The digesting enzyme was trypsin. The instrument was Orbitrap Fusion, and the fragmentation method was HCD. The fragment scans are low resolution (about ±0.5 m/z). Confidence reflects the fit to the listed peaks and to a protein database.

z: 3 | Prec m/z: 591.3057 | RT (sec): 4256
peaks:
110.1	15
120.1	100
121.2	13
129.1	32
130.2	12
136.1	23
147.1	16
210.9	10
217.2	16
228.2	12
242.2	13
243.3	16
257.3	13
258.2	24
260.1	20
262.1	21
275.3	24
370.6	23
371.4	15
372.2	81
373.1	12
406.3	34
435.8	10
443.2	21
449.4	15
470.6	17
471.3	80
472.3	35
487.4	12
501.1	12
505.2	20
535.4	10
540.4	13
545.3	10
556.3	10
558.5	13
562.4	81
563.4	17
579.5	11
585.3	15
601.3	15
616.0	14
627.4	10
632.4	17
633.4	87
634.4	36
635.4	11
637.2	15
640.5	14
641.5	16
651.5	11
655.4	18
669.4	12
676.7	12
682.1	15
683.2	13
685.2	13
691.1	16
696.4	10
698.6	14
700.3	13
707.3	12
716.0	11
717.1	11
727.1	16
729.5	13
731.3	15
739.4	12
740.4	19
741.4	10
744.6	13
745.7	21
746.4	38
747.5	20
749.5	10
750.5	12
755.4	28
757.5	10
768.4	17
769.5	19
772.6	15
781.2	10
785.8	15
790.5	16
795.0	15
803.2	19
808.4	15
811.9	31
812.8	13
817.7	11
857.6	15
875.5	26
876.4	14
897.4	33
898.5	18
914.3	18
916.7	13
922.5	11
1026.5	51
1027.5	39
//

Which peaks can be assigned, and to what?
y1 +K	147.1
y2 +Q	275.3
y3 +M	406.3
y4 +V	505.2
y5 +G	562.4
y6 +A	633.4
y7 +L	746.4
y8 +E	875.5
y12++	651.5
y14++ +HV	769.5
b3 +SFH	372.2
b4 +V	471.3
b6 +PS	655.4
b7 +L	768.4
b8 +E	897.4
b8++	449.4
b9 +E	1026.5
b14++	749.5
y1-H2O	129.1
y2-NH3	258.2
y5-NH3	545.3
a7 or b14-H2O++	740.4
imm. H	110.1
imm. F	120.1
b3 isotope	373.1
y5 isotope	563.4
y7 isotope	747.5
y8 isotope	876.4
b8 isotope	898.5
b9 isotope	1027.5

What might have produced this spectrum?
#1 SFHVPSLEELAGVMQK: 99%

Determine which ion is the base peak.
m/z 120.1 is imm. F: the immonium ion of phenylalanine.

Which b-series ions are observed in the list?
b3, b4, b6, b7, b8, b9 and b14.

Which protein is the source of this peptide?
Ester hydrolase C11orf54 (C11orf54, Q9H0W9), residues 7 to 22.